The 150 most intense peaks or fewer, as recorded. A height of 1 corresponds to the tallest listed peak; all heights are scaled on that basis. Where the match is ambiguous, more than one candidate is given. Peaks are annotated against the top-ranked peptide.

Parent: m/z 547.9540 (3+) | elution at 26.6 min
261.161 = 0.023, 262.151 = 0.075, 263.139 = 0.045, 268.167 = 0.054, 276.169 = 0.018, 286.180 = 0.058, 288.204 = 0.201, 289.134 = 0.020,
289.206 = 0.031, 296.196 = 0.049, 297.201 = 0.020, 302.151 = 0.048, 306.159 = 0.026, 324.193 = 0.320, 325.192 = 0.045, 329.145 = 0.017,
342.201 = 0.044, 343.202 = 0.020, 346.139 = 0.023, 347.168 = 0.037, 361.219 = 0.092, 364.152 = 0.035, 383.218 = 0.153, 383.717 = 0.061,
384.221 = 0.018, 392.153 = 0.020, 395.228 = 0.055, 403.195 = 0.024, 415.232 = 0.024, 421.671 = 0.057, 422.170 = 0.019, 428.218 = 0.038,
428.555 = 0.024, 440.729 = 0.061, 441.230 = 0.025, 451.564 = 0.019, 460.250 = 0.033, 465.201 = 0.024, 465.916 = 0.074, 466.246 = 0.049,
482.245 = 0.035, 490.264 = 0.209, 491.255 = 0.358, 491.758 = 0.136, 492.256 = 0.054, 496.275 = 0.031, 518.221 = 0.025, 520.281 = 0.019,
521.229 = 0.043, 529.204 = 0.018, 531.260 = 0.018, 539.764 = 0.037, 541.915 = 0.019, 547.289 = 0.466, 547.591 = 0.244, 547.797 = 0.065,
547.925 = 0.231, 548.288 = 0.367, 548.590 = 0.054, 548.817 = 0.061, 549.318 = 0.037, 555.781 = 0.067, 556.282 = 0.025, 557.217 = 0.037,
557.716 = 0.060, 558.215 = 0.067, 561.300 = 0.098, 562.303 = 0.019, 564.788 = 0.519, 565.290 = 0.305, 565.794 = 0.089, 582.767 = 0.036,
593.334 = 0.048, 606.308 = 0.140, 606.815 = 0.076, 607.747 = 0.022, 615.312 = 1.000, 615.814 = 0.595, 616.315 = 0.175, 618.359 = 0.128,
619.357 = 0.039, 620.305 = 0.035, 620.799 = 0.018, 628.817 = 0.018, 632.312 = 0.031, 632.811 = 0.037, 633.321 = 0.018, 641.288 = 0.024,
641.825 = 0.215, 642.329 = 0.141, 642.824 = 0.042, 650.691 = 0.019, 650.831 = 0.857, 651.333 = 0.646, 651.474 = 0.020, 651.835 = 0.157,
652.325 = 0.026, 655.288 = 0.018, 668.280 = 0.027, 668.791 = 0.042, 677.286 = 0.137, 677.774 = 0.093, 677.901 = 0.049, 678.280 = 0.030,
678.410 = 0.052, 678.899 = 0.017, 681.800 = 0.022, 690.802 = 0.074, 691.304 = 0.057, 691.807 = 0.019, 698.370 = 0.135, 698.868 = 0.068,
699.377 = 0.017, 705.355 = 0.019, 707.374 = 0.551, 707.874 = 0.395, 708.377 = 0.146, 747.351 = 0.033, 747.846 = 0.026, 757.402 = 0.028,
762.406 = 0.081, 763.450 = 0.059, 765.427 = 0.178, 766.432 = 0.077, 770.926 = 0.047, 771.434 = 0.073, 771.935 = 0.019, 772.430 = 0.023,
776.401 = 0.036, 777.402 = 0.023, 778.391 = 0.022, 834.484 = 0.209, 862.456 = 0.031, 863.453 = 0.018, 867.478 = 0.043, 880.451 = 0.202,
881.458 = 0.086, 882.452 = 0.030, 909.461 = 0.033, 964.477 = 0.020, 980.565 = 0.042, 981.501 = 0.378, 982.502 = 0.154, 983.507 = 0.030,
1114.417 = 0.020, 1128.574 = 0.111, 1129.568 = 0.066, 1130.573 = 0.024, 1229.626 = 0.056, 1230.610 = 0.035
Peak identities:
262.151: y2 +SR
361.219: y3 +V
490.264: y4 +E
618.359: y5 +K
765.427: y6 +F
383.218: y6²⁺
880.451: y7 +D
440.729: y7²⁺
981.501: y8 +T
491.255: y8²⁺
1128.574: y9 +F
564.788: y9²⁺
1229.626: y10 +T
615.312: y10²⁺
650.831: y11²⁺ +A
707.374: y12²⁺ +L
342.201: b3 +EVL
762.406: b7
964.477: y8-NH3
482.245: y8-H2O²⁺
555.781: y9-H2O²⁺
606.308: y10-H2O²⁺
641.825: y11-H2O²⁺
698.370: y12-H2O²⁺
324.193: b3-H2O
395.228: b4-H2O
496.275: b5-H2O
632.312: b11-H2O²⁺
632.811: b11-NH3²⁺
276.169: internal FK
346.139: internal FTD-H2O
364.152: internal FTD
465.201: internal TFTD
325.192: b3-H2O+i
343.202: b3+i
383.717: y6²⁺+i
384.221: y6²⁺+2i
441.230: y7²⁺+i
491.758: y8²⁺+i
492.256: y8²⁺+2i
556.282: y9-H2O²⁺+i
565.290: y9²⁺+i
565.794: y9²⁺+2i
615.814: y10²⁺+i
616.315: y10²⁺+2i
619.357: y5+i
642.329: y11-H2O²⁺+i
651.333: y11²⁺+i
651.835: y11²⁺+2i
698.868: y12-H2O²⁺+i
707.874: y12²⁺+i
708.377: y12²⁺+2i
766.432: y6+i
881.458: y7+i
982.502: y8+i
983.507: y8+2i
1129.568: y9+i
1130.573: y9+2i
Best candidate: EVLATFTDFKEVSR (confidence 99%)
Error: -0.5 ppm | Matched intensity: 67% | From protein: Protein translocase subunit SecD (secD, Q1D3B6) | Residues: 131-144 | Species: Myxococcus xanthus | Order not fixed by the main ion series: E1-V2, S13-R14

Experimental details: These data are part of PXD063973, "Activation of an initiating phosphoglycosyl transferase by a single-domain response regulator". Sample from Myxococcus xanthus DK 1622. The sample: strain: DK1622 background; material: cells. Protein digestion was performed with trypsin. Measured on Orbitrap Exploris 480 (HCD).